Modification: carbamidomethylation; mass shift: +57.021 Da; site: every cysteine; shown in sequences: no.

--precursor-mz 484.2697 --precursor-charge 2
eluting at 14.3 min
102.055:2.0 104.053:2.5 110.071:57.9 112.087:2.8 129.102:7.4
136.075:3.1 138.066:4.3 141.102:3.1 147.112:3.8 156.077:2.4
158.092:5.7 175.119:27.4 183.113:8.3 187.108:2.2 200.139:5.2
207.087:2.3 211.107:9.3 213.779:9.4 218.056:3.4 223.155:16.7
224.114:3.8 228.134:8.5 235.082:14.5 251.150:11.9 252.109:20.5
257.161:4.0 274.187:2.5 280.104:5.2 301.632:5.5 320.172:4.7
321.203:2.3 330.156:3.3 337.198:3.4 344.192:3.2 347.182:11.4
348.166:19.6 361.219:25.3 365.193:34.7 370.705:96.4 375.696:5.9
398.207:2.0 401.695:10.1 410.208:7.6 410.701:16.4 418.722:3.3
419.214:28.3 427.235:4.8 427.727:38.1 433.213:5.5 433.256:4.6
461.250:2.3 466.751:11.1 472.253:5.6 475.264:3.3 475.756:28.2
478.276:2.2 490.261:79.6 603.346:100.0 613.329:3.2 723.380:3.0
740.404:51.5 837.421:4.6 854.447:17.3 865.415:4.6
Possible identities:
1) INHIESVR | 0.99
Modifications: none | Chemical formula: C41H70N14O13 | Calculated mass: 966.5247 Da | Precursor error: +0.2 ppm | Precursor neutral mass: 966.525 Da | Residues the ladder does not order: none
Ion assignments: 102.055 (Imm-E), 110.071 (Imm-H), 112.087 (Imm-R-NH3), 158.092 (y1-NH3+), 175.119 (y1+), 187.108 (internal SV), 200.139 (a2+), 211.107 (b2-NH3+), 223.155 (internal HI-CO), 224.114 (internal NH-CO), 228.134 (b2+), 251.150 (internal HI), 252.109 (internal NH), 257.161 (y2-NH3+), 274.187 (y2+), 337.198 (a3+), 344.192 (y3-NH3+), 347.182 (b3-H2O+), 348.166 (b3-NH3+), 361.219 (y3+), 365.193 (b3+), 370.705 (y6++), 418.722 (y7-H2O++), 419.214 (y7-NH3++), 427.727 (y7++), 461.250 (b4-NH3+), 472.253 (y4-H2O+), 475.264 (p-H2O++), 475.756 (p-NH3++), 478.276 (b4+), 490.261 (y4+), 603.346 (y5+), 723.380 (y6-NH3+), 740.404 (y6+), 837.421 (y7-NH3+), 854.447 (y7+)

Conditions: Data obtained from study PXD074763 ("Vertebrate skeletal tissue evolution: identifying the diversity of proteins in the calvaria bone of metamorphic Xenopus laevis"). The origin of the sample is Xenopus laevis. Sample details: material: calvaria bone (frontoparietal); time: stage NF60 (metamorphic tadpole). enzyme=trypsin. Precursors were fragmented using HCD; instrument: Q Exactive HF-X.